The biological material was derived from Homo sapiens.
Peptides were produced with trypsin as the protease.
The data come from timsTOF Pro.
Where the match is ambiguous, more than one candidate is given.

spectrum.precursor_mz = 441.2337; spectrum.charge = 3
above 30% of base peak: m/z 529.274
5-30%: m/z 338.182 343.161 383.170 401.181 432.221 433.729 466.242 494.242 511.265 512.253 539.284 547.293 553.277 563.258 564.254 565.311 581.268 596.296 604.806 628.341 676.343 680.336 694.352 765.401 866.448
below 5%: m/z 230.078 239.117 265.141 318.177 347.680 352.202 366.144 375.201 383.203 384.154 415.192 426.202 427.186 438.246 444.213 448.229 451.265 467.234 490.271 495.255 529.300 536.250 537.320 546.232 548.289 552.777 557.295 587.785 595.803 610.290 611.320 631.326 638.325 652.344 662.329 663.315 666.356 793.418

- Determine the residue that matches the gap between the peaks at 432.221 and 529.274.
  Between the peaks lies a gap of 97.053, matching proline (P), for which the residue mass is 97.053.

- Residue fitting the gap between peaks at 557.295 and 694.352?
  Between the peaks lies a gap of 137.057, matching histidine (H), for which the residue mass is 137.059.

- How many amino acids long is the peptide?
  A total of 13 residues.

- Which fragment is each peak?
  y(6) (529.27); y(7) (628.34); y(12)^2+ (604.81); y(9) (866.45); y(8) (765.40); y(5) (432.22); b(6) (694.35); y(6)-NH3 (512.25); y(11)^2+ (547.29); int NITH (466.24); b(3) (343.16); int THV (338.18); y(9)^2+ (433.73); y(12)-NH3^2+ (596.30); b(5)-H2O (539.28); int PGGGN (383.17); b(6)-H2O (676.34); a(6) (666.36); y(6)^2+ (265.14); int DNIT (444.21); y(4) (375.20); y(10)^2+ (490.27); int DN (230.08); int ITH (352.20); b(5) (557.30); y(8)^2+ (383.20); int ITHV (451.27); y(7)-NH3 (611.32); y(3) (318.18); y(12)-H2O^2+ (595.80); b(6)^2+ (347.68); b(7) (793.42); y(5)-NH3 (415.19); a(5) (529.30)

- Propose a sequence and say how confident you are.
  LDNITHVPGGGNK (near certain, 99%)